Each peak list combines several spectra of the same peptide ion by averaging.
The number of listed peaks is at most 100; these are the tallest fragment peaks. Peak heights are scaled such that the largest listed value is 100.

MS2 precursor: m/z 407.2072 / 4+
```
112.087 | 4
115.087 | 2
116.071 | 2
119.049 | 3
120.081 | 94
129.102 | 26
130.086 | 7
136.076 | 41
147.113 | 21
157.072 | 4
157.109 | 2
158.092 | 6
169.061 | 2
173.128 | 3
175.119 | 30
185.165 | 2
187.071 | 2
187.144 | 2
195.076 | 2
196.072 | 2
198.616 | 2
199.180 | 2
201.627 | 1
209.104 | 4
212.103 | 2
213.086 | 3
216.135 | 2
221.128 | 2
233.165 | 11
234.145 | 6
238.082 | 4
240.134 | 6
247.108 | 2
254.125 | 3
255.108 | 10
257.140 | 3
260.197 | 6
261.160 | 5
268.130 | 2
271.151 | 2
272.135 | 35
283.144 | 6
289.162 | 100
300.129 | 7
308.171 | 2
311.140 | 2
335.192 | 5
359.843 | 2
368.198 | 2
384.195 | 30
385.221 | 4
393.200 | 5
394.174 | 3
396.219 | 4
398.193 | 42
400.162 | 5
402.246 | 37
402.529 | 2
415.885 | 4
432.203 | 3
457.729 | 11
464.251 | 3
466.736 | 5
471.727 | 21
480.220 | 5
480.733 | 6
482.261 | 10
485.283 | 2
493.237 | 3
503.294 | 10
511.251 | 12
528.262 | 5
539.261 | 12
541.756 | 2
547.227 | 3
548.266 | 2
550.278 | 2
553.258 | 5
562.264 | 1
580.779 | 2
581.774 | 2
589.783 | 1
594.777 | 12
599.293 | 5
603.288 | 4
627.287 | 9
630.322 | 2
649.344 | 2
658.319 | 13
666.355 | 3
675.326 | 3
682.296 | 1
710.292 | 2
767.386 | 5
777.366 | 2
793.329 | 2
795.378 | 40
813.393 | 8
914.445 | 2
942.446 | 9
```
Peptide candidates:
1. EGVKDFHFYTLNR	0.99
Chemical formula: C75H108N20O21
Monoisotopic mass: 1624.7998 Da
Bond coverage: 7 of 12
Taxon: Escherichia coli
Labelled peaks:
- 175.119: y1
- 289.162: y2
- 402.246: y3
- 201.627: y3^2
- 503.294: y4
- 666.355: y5
- 187.071: b2
- 813.393: b7
- 480.733: b8^2
- 562.264: b9^2
- 157.109: y1-H2O
- 158.092: y1-NH3
- 271.151: y2-H2O
- 272.135: y2-NH3
- 385.221: y3-NH3
- 485.283: y4-H2O
- 466.736: y7-H2O^2
- 169.061: b2-H2O
- 268.130: b3-H2O
- 198.616: b4-H2O^2
- 511.251: b5-H2O
- 658.319: b6-H2O
- 795.378: b7-H2O
- 398.193: b7-H2O^2
- 942.446: b8-H2O
- 471.727: b8-H2O^2
- 553.258: b9-H2O^2
- 283.144: FY-CO internal
- 311.140: FY internal
- 400.162: DFH internal
- 432.203: FHF internal
- 528.262: KDFH internal
- 547.227: DFHF internal
- 112.087: Imm-R-NH3
- 120.081: Imm-F
- 136.076: Imm-Y

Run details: The sample originates from Escherichia coli. Fragmentation = HCD.